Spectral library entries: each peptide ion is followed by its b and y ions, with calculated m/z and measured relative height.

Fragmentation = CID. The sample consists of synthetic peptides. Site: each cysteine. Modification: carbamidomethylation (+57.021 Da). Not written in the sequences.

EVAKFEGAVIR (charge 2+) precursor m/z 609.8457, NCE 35
175.119 5 y1
229.118 5 b2
288.163 5 b5²⁺
288.203 5 y2
300.155 3 b3
322.690 1 y6²⁺
381.195 1 b7²⁺
387.271 6 y3
396.224 1 y7²⁺
428.250 7 b4
458.309 5 y4
460.272 26 y8²⁺
466.248 1 b9²⁺
495.790 65 y9²⁺
515.330 40 y5
545.324 19 y10²⁺
575.319 7 b5
644.373 50 y6
704.361 9 b6
761.383 1 b7
791.441 100 y7
832.420 2 b8
919.536 14 y8
931.488 3 b9
990.573 16 y9
1044.572 3 b10
1089.641 1 y10

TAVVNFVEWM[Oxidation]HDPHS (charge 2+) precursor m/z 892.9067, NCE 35
272.160 4 b3
340.162 41 y3
371.229 6 b4
455.188 7 y4
463.185 3 y7²⁺
485.272 2 b5
527.706 6 y8²⁺
577.240 7 y9²⁺
592.247 16 y5
632.340 21 b6
707.796 25 y11²⁺
723.330 8 b12²⁺
731.409 12 b7
739.283 11 y6
757.330 24 y12²⁺
806.864 18 y13²⁺
840.385 72 b14²⁺
842.383 12 y14²⁺
925.362 28 y7
1046.531 4 b9
1054.405 30 y8
1153.473 25 y9
1193.566 3 b10
1300.542 12 y10
1330.625 14 b11
1414.584 14 y11
1445.652 100 b12
1513.653 4 y12
1542.705 2 b13
1612.721 1 y13

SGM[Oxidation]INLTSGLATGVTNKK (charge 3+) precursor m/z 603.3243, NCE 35
195.129 1 y3²⁺
275.208 1 y2
292.096 12 b3
295.187 1 y5²⁺
374.222 2 y7²⁺
389.251 3 y3
405.180 7 b4
466.282 3 y9²⁺
490.298 5 y4
519.223 5 b5
538.309 14 y11²⁺
588.833 40 y12²⁺
589.367 40 y5
632.307 4 b6
645.375 20 y13²⁺
646.388 8 y6
702.396 97 y14²⁺
733.355 3 b7
747.436 5 y7
758.938 100 y15²⁺
818.473 4 y8
820.387 2 b8
831.430 4 b17²⁺
832.456 18 y16²⁺
877.408 2 b9
931.557 1 y9
988.579 1 y10
990.492 1 b10
1061.530 1 b11
1075.611 1 y11
1176.658 1 y12
1219.599 1 b13
1289.742 1 y13

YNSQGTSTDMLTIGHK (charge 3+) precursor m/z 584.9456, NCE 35
171.100 1 y3²⁺
278.114 16 b2
278.166 16 y5²⁺
284.172 2 y2
334.708 1 y6²⁺
341.193 4 y3
365.146 3 b3
400.228 2 y7²⁺
454.277 3 y4
457.742 2 y8²⁺
493.204 4 b4
508.266 15 y9²⁺
550.226 1 b5
551.782 5 y10²⁺
555.325 6 y5
602.306 4 y11²⁺
630.816 40 y12²⁺
651.273 2 b6
668.409 2 y6
694.846 14 y13²⁺
738.305 100 b7
738.362 100 y14²⁺
795.383 17 y15²⁺
799.449 2 y7
839.353 1 b8
914.476 1 y8
954.380 1 b9
1015.524 1 y9
1085.420 1 b10
1102.556 1 y10
1198.505 1 b11
1203.604 1 y11
1260.625 1 y12
1299.552 1 b12